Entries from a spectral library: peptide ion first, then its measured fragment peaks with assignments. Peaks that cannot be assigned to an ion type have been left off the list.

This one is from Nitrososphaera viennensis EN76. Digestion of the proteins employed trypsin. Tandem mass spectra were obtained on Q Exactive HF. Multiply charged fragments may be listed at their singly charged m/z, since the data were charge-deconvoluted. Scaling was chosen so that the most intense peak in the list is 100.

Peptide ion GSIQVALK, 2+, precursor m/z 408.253
[84.045, 29] Q-NH3 immonium; [84.081, 11] K-NH3 immonium; [86.097, 100] L/I immonium;
[101.071, 8] Q immonium; [117.066, 9] a2; [129.102, 28] y1-H2O;
[130.086, 5] y1-NH3; [145.061, 7] b2; [147.113, 14] y1;
[173.129, 8] int SI-CO; [201.123, 22] int SI; [240.134, 14] b3-H2O;
[260.197, 6] y2; [299.171, 4] int QVA; [331.233, 9] y3;
[430.302, 15] y4; [541.333, 12] y5-NH3; [558.361, 22] y5;
[671.444, 9] y6
Confidence in the match: confident